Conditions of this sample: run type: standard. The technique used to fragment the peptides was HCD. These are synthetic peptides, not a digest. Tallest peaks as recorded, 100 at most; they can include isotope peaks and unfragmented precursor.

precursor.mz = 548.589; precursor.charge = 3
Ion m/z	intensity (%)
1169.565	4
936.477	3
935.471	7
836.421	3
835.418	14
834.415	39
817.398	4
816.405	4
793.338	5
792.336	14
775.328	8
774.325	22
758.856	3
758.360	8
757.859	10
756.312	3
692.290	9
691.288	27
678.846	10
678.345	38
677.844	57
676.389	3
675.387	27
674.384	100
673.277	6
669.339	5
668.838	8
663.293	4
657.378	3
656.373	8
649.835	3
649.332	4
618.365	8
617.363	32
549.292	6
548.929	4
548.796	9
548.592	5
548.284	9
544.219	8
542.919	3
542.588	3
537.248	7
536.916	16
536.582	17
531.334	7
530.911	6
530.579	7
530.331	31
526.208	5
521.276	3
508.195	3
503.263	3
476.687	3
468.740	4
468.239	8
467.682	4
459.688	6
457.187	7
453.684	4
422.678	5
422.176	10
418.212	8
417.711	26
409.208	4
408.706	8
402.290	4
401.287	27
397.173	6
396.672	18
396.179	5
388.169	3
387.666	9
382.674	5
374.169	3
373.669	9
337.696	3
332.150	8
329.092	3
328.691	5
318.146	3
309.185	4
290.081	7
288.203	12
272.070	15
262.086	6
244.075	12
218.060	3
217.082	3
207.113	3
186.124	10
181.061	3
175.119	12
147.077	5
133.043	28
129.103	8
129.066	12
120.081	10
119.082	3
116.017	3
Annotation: {"175.119": "y_1 +R", "288.203": "y_2 +I", "401.287": "y_3 +L", "530.331": "y_4 +E", "617.363": "y_5 +S", "309.185": "y_5++", "674.384": "y_6 +G", "337.696": "y_6++", "834.415": "y_7 +C[Carbamidomethyl]", "417.711": "y_7++", "935.471": "y_8 +T", "468.239": "y_8++", "1169.565": "y_10 +SF", "649.332": "y_11++ +K", "677.844": "y_12++ +G", "757.859": "y_13++ +C[Carbamidomethyl]", "290.081": "b_2 +EC[Carbamidomethyl]", "656.373": "y_6-H2O", "328.691": "y_6-H2O++", "816.405": "y_7-H2O", "408.706": "y_7-H2O++", "668.838": "y_12-H2O++", "272.070": "b_2-H2O", "329.092": "b_3-H2O", "457.187": "b_4-H2O", "544.219": "b_5-H2O", "691.288": "b_6-H2O", "792.336": "b_7-H2O", "396.672": "b_7-H2O++", "476.687": "b_8-H2O++", "262.086": "a_2", "542.588": "parent-H2O+++", "548.592": "parent+++", "186.124": "internal GK", "217.082": "internal SE", "218.060": "internal C[Carbamidomethyl]G", "120.081": "imm(F)", "133.043": "imm(C(cam))", "397.173": "b_7-H2O++ M+1", "402.290": "y_3 M+1", "409.208": "y_7-H2O++ M+1", "418.212": "y_7++ M+1", "468.740": "y_8++ M+1", "531.334": "y_4 M+1", "542.919": "parent-H2O+++ M+1", "548.929": "parent+++ M+1", "618.365": "y_5 M+1", "649.835": "y_11++ M+1", "657.378": "y_6-H2O M+1", "669.339": "y_12-H2O++ M+1", "675.387": "y_6 M+1", "676.389": "y_6 M+2", "678.345": "y_12++ M+1", "678.846": "y_12++ M+2", "692.290": "b_6-H2O M+1", "758.360": "y_13++ M+1", "758.856": "y_13++ M+2", "793.338": "b_7-H2O M+1", "835.418": "y_7 M+1", "836.421": "y_7 M+2", "936.477": "y_8 M+1"}
Top hit: EC[Carbamidomethyl]GKSFTC[Carbamidomethyl]GSELIR (almost certain, 99%)
Elemental formula: C67H110N20O24S2 | Backbone bonds with an ion: 12 of 13 | Residues the ladder does not order: S5-F6